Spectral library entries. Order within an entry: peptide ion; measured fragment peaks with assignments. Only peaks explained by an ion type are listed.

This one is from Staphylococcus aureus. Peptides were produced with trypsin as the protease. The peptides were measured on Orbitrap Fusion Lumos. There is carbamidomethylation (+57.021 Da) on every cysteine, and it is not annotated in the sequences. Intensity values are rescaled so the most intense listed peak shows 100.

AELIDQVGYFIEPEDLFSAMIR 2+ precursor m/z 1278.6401
120.08 3 imm F
173.09 3 a2
175.12 5 y1
199.18 4 internal LI-CO
201.09 18 b2
227.18 3 internal LI
229.12 3 internal ID
244.09 6 internal DQ
314.17 24 b3
357.18 7 internal IDQ
577.31 5 y5
769.41 4 b7
837.46 41 y7
1178.59 100 y10
1289.63 10 y11-H2O
1307.64 20 y11
1420.72 21 y12
1567.78 69 y13
1730.84 9 y14
1787.87 34 y15
1886.94 21 y16
Reliability: very strong, 99%